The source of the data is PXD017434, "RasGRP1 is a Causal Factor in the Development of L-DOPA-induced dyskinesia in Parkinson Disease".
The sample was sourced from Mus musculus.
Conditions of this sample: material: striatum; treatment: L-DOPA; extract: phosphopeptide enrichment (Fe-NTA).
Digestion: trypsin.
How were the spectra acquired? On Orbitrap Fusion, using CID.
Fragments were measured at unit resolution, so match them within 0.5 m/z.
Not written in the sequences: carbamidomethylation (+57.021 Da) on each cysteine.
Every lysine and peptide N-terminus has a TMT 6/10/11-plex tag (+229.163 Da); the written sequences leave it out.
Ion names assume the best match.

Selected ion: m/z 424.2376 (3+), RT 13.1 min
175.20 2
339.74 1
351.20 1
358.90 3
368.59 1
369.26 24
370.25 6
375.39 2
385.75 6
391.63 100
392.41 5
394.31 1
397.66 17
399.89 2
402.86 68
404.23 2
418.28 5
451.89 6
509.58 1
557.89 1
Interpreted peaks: y3 +PPR = 369.26, b5-98^2 = 402.86, prec-98^3 = 391.63, prec-18^3 = 418.28, y3+i = 370.25
Sequence: HVVRT(+79.97)PPR
Estimated confidence: high
Intensity explained: 79%
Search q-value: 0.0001
Protein: Kinase suppressor of Ras 2 (Ksr2, Q3UVC0)
Species: Mus musculus
Measured neutral mass: 1269.691 Da
Residues the ladder does not order: H1-T5, P6-R8